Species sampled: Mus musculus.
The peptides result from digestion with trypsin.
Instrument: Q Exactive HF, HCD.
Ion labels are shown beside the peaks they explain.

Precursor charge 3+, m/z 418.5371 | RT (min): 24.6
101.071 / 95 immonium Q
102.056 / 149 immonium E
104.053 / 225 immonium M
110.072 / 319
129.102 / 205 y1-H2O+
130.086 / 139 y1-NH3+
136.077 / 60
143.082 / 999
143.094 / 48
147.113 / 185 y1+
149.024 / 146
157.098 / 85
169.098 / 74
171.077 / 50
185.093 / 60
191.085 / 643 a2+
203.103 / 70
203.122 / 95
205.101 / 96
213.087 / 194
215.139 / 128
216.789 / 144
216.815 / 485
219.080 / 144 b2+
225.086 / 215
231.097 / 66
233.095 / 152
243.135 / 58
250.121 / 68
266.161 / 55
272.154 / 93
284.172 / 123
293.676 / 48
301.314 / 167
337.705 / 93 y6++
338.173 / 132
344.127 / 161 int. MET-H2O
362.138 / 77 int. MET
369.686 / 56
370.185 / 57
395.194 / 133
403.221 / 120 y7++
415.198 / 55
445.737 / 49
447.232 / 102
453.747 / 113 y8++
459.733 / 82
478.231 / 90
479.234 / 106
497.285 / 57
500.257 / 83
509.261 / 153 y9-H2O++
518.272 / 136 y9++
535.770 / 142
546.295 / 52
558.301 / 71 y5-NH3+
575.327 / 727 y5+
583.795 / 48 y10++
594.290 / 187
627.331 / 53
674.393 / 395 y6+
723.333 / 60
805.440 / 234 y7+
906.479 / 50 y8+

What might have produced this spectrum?
SMETMVGSQRK - firm

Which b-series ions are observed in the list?
b2.

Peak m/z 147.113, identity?
m/z 147.113 represents y1+, namely the last residue (K), charge 1+.